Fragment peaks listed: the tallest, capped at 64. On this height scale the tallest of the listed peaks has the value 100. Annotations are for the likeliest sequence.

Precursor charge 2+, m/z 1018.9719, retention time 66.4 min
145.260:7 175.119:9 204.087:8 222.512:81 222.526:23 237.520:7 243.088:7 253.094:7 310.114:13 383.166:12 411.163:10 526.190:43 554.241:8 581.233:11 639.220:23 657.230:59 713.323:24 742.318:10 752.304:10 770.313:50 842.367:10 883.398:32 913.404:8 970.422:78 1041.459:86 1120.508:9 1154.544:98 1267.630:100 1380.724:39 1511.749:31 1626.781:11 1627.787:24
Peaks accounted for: 1267.630 (y13), 1154.544 (y12), 1041.459 (y11), 970.422 (y10), 657.230 (b6), 770.313 (b7), 526.190 (b5), 1380.724 (y14), 883.398 (b8), 1511.749 (y15), 713.323 (y7), 639.220 (b6-H2O), 310.114 (int GHD), 383.166 (a4), 1626.781 (y16), 742.318 (a7), 842.367 (y8), 411.163 (b4), 752.304 (b7-H2O), 175.119 (y1), 913.404 (y9), 253.094 (int HD)
Peptide: SEGHDMIILAGAEYGSGSSR (firm, 99%)
Mods: none
Molecular formula: C84H133N25O32S
Calculated mass: 2035.9269 Da
Precursor error: +1.1 ppm
Cleavages seen: 11 of 19
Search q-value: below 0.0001
Protein: Aconitate hydratase (KK1_012930, A0A151THX2)
Location: 766-785
Residues the ladder does not order: S1-H4, Y14-S19

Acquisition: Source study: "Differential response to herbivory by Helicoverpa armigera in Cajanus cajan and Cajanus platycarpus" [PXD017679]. Sampled organism(s): Cajanus cajan. Leaf proteomes of pod borer susceptible Cajanus cajan and resistant wild relative Cajanus platycarpus are compared after Helicoverpa armigera herbivory. The design likely includes control and herbivore-fed leaves at time points such as 96 h. Conditions of this sample: material: leaf. Digest: trypsin. The measurements were made on Q Exactive HF.